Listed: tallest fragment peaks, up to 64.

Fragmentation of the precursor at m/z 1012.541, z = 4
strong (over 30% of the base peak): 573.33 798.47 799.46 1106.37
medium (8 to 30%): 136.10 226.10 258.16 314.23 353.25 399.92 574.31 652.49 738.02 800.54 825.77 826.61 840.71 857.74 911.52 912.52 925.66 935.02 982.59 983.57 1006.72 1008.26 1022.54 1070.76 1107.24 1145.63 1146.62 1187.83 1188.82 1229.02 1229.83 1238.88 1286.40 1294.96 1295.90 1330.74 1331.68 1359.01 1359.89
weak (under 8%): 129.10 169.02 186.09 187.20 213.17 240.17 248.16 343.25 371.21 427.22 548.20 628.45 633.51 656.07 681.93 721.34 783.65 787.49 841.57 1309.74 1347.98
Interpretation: GVTIPYRPKPSSSPVIFAGGQAYTIQGQYAIPQPDLTK isolated at M+1 (prob. 90%)
Mods: none
Intensity explained: 65%
Backbone bonds with an ion: 17 of 37
Source protein: Isoform 2 of Poly(rC)-binding protein 2 (Pcbp2, Q61990-2)
Location: 173-210
Species: Mus musculus
Stretches of unproven order: G1-T3, P5-R7, P8-I16, F17-G19, T24-I25, G27-Q28, P32-Q33, P34-L36, T37-K38
Marked peaks:
- y7, 798.47
- y7 isotope, 799.46
- y5, 573.33
- b22^2, 1106.37
- y7^2, 399.92
- b25^2, 1294.96
- b29^3, 1022.54
- b23^2, 1187.83
- b21^2, 1070.76
- y9, 982.59
- y8, 911.52
- b22^3, 738.02
- y10, 1145.63
- Imm-Y, 136.10
- y9 isotope, 983.57
- b16^2, 840.71
- y10 isotope, 1146.62
- y8 isotope, 912.52
- b26^2, 1359.01
- y12, 1330.74
- b3, 258.16
- y5 isotope, 574.31
- b4-H2O, 353.25
- y12 isotope, 1331.68
- b20^2, 1006.72
- b19^3, 652.49
- b3-H2O, 240.17
- b4^2, 186.09
- b7, 787.49
- b4, 371.21
- y2, 248.16

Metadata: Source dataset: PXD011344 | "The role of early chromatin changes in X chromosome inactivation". The sample was obtained from Mus musculus. Sample conditions: strain: TX1072 female embryonic stem cell line or derived clone; material: embryonic stem cell nuclear extract; extract: anti-FLAG immunoprecipitation, on-bead digest. The digest was prepared with trypsin. Mass spectrometer Orbitrap Fusion, fragmentation HCD. MS2 resolution: low (0.5 m/z tolerance).